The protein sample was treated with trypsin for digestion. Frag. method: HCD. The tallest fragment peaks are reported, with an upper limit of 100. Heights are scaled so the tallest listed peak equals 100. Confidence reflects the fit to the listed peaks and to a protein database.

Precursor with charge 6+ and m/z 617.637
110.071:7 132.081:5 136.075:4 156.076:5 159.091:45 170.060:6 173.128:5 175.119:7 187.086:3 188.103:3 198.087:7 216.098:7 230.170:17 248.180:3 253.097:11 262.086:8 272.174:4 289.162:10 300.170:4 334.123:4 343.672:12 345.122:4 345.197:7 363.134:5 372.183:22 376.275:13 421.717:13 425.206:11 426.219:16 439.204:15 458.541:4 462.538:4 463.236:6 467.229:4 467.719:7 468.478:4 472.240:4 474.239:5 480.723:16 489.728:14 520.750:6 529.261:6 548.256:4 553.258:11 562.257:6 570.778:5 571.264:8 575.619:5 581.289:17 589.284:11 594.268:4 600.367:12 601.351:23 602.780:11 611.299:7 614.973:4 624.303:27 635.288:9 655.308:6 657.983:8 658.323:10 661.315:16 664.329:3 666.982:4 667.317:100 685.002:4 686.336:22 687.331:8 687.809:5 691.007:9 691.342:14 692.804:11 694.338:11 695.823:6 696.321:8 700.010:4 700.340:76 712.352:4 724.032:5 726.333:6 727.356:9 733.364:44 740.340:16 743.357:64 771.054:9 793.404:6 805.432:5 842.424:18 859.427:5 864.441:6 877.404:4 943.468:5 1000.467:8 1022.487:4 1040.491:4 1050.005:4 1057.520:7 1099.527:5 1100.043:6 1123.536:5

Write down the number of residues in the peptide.
26 residues long.

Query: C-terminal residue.
That is arginine (R).

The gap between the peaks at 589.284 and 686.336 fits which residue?
Peak-to-peak difference 97.052; matches proline (P), residue mass 97.053.

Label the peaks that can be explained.
175.119,y1 +R
289.162,y2 +N
426.219,y3 +H
589.284,y4 +Y
686.336,y5 +P
343.672,y5^2+
743.357,y6 +G
372.183,y6^2+
842.424,y7 +V
421.717,y7^2+
943.468,y8 +T
472.240,y8^2+
1057.520,y9 +N
529.261,y9^2+
602.780,y10^2+ +M(+15.99)
695.823,y11^2+ +W
345.197,b1 +(+229.16)-D
474.239,b2 +E
611.299,b3 +H
740.340,b4 +E
877.404,b5 +H
439.204,b5^2+
489.728,b6^2+ +T
571.264,b7^2+ +Y
635.288,b8^2+ +Q
692.804,b9^2+ +D
581.289,b10^3+ +K(+229.16)
624.303,b11^3+ +E
1000.467,b12^2+ +E
667.317,b12^3+
1050.005,b13^2+ +V
700.340,b13^3+
733.364,b14^3+ +V
771.054,b15^3+ +L
726.333,y6-NH3
463.236,y8-H2O^2+
1040.491,y9-NH3
520.750,y9-NH3^2+
570.778,y10-CH4SO^2+
594.268,y10-NH3^2+
480.723,b6-H2O^2+
562.257,b7-H2O^2+
188.103,int(NT-CO)
198.087,int(NT-H2O)
216.098,int(NT)
262.086,int(M(+15.99)N)
272.174,int(LW-CO)
300.170,int(LW)
334.123,int(WM(+15.99))
345.122,int(M(+15.99)NT-H2O)
363.134,int(M(+15.99)NT)
601.351,int(QDK(+229.16))
110.071,immonium H
136.075,immonium Y
159.091,immonium W
230.170,whole tag
696.321,y11^2+ isotope

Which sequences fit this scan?
(+229.16)-DEHEHTYQDK(+229.16)EEVVLWM(+15.99)NTVGPYHNR (prob. 0.98)

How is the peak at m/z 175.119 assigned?
The ion y1 gives the peak at m/z 175.119; it corresponds to the last residue (R), charge 1+.

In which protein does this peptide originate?
Transmembrane 9 superfamily member 3 (TM9SF3, Q9HD45, Homo sapiens), residues 29 to 54; number of other genes with the same peptide: 1.

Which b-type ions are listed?
b1, b2, b3, b4, b5, b6, b7, b8, b9, b10, b11, b12, b13, b14 and b15.